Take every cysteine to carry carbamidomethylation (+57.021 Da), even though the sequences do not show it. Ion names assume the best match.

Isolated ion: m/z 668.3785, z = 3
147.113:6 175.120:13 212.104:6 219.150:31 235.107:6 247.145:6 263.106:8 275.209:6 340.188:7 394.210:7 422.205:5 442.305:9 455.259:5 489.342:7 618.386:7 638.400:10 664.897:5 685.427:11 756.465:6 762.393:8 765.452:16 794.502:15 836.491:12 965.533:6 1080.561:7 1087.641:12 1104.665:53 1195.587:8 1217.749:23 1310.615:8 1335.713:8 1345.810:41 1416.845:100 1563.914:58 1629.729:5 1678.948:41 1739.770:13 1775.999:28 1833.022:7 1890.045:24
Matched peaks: 175.120 is y_1 +R, 638.400 is y_6, 794.502 is y_7 +R, 1104.665 is y_10 +PVN, 1217.749 is y_11 +I, 1345.810 is y_12 +Q, 1416.845 is y_13 +A, 1563.914 is y_14 +F, 1678.948 is y_15 +N[+0.9840], 1775.999 is y_16 +P, 1833.022 is y_17 +G, 1890.045 is y_18 +G, 1087.641 is y_10-NH3, 664.897 is y_12-NH3^2+, 422.205 is b_5-H2O, 212.104 is internal GGP, 235.107 is internal N[+0.9840]F-CO, 263.106 is internal N[+0.9840]F
Best match: LGGPN[+0.9840]FAQIPVNRPVAPVR - 80% / LGGPNFAQIPVNRPVAPVR isolated at M+1 - 5% / LGGPNFAQ[+0.9840]IPVNRPVAPVR - 5%
From protein: Catalase (katE, A0ABY3ZCM1)
Protein positions: 365-383
Species: Streptomyces rimosus
Neutral mass: 2002.114 Da

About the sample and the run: Organism: Streptomyces rimosus subsp. rimosus. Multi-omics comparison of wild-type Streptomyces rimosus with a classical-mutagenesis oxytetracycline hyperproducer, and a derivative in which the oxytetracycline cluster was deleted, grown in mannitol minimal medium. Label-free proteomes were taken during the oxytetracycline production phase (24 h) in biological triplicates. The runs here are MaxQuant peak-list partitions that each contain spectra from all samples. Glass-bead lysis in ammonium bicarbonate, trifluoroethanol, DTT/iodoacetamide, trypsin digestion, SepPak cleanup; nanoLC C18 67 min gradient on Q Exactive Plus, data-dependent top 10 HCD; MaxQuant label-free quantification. The sample: material: cells. The protein sample was treated with trypsin for digestion. Note that fragments of known charge are reported as if singly charged.